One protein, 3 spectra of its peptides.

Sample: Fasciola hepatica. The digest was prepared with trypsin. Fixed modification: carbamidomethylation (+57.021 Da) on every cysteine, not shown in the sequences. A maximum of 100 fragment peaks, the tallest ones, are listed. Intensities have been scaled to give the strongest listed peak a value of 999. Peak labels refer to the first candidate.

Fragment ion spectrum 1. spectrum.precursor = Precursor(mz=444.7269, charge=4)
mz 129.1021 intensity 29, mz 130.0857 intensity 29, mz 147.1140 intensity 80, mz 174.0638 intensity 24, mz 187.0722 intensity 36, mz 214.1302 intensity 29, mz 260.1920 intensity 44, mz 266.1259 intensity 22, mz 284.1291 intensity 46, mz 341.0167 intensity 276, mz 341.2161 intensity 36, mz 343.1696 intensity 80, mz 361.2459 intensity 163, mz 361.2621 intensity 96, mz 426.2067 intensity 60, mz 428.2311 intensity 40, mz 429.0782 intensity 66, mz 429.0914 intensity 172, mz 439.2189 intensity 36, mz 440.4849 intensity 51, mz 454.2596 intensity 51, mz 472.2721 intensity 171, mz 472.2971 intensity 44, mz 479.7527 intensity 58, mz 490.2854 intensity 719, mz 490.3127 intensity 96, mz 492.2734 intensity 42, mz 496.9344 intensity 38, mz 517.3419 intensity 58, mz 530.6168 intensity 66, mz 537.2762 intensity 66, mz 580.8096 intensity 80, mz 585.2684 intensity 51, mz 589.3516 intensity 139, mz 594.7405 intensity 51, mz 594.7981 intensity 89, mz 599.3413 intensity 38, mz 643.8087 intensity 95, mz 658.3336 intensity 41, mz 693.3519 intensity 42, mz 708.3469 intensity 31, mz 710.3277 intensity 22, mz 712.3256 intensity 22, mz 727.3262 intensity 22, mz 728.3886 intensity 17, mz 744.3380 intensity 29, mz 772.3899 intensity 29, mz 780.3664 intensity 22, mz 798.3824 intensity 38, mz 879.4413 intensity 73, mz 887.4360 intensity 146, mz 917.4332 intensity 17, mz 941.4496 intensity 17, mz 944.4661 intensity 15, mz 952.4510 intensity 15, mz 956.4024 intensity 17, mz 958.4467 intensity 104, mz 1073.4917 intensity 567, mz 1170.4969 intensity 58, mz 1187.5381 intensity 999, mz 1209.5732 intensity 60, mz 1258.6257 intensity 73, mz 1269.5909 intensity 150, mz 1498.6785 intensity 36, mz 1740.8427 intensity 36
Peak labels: y1-H2O at 129.1021 | y1-NH3 at 130.0857 | y1 at 147.1140 | int. GE at 187.0722 | b2 at 214.1302 | y2 at 260.1920 | b5++ at 266.1259 | b3 at 343.1696 | y3 at 361.2459 | b4-H2O at 426.2067 | y4-H2O at 472.2721 | y4 at 490.2854 | b11-H2O++ at 585.2684 | y5 at 589.3516 | b12++ at 643.8087 | y12-NH3++ at 658.3336 | y13-H2O++ at 708.3469 | b9-NH3 at 941.4496 | b10 at 1073.4917 | b11-NH3 at 1170.4969 | b11 at 1187.5381 | b12-NH3 at 1269.5909 | b14-H2O at 1498.6785
Best candidate: RGETSGRVDDNVETIK
Estimated probability: 99%

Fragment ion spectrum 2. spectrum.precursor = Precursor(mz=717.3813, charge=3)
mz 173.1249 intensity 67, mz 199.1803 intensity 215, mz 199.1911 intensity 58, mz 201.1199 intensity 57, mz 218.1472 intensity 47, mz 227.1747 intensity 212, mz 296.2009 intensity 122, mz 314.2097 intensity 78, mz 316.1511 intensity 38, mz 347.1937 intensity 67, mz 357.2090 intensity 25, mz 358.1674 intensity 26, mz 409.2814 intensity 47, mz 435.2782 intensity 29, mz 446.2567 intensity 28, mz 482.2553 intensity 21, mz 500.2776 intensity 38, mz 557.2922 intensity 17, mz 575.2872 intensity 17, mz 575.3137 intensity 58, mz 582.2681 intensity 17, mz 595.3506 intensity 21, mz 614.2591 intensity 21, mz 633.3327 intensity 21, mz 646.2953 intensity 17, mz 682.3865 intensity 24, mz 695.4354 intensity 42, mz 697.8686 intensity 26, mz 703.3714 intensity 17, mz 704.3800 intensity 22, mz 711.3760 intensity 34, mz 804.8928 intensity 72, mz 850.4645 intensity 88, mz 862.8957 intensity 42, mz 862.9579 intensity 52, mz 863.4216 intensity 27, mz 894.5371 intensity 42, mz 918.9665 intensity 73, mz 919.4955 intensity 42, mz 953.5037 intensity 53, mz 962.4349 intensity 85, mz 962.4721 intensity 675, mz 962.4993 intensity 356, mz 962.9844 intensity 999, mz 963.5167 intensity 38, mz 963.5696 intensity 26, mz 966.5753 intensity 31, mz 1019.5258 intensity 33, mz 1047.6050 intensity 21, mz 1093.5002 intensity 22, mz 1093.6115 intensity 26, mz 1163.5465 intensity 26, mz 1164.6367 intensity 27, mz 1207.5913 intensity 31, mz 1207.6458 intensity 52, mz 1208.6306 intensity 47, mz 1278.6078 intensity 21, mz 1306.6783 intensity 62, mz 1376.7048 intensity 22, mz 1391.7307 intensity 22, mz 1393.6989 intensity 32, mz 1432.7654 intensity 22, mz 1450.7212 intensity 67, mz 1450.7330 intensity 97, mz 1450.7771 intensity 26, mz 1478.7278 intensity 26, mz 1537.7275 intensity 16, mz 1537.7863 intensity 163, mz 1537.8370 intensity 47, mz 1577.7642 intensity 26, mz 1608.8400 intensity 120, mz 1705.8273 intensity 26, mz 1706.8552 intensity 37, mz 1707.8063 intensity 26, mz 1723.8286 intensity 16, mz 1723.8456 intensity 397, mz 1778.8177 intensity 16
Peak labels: a2 at 199.1803 | y2-NH3 at 201.1199 | y2 at 218.1472 | b2 at 227.1747 | b3-H2O at 296.2009 | b3 at 314.2097 | int. SID at 316.1511 | y3 at 347.1937 | b4-H2O at 409.2814 | y4 at 446.2567 | y5-H2O at 557.2922 | y5 at 575.3137 | b6-H2O at 595.3506 | b7-H2O at 682.3865 | precursor-H2O+++ at 711.3760 | y7 at 850.4645 | y17++ at 918.9665 | y18++ at 962.4721 | y8 at 963.5696 | y11 at 1306.6783 | y12-NH3 at 1376.7048 | y12 at 1393.6989 | y13 at 1450.7330 | y14 at 1537.7863 | y15 at 1608.8400 | y16-H2O at 1705.8273 | y16 at 1723.8456
Best candidate: LISIDASGSVDEIFKEVEAK
Estimated probability: 99%

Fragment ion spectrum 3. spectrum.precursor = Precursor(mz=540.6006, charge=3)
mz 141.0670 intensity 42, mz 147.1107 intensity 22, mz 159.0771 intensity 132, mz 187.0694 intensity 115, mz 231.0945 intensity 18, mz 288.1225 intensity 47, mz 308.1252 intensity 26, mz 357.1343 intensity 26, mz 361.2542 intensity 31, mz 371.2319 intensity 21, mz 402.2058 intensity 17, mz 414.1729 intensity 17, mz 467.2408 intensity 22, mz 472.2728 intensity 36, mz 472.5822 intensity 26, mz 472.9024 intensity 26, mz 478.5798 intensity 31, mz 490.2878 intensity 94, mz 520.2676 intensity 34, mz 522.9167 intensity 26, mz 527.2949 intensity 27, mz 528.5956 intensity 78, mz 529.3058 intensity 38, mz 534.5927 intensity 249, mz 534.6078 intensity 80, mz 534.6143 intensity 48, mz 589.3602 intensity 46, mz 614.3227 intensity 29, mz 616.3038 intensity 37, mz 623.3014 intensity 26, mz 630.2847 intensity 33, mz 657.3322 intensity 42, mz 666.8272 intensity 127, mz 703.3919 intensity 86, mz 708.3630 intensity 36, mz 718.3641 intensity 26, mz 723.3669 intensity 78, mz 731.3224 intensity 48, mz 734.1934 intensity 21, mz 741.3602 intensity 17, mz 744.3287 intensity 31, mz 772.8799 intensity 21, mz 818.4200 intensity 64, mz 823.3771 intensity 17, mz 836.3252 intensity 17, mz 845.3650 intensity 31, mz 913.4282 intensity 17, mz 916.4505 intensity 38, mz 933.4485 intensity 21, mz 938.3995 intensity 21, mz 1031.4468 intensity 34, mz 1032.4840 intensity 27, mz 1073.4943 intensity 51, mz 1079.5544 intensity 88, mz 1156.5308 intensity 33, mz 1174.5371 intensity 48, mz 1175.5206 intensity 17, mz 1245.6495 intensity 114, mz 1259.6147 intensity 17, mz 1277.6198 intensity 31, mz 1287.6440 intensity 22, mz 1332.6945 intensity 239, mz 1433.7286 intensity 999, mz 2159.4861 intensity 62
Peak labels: y1 at 147.1107 | a2 at 159.0771 | b2 at 187.0694 | b3 at 288.1225 | b4-H2O at 357.1343 | y4-H2O at 472.2728 | y13+++ at 478.5798 | y4 at 490.2878 | precursor-H2O+++ at 534.5927 | y5 at 589.3602 | y11-H2O++ at 614.3227 | b12++ at 630.2847 | y6 at 703.3919 | y13-H2O++ at 708.3630 | y14-H2O++ at 772.8799 | y7 at 818.4200 | y8 at 933.4485 | b10 at 1031.4468 | y11 at 1245.6495 | y12 at 1332.6945 | y13 at 1433.7286
Best candidate: GETSGRVDDNVETIK
Estimated probability: 99%

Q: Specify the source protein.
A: adenylate kinase (D915_007566, A0A4E0RVU9).

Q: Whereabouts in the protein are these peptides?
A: RGETSGRVDDNVETIK (133-148), GETSGRVDDNVETIK (134-148), LISIDASGSVDEIFKEVEAK (171-190).

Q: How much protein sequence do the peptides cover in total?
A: Residues covered: 36; residues in the protein: 199; coverage: 18%.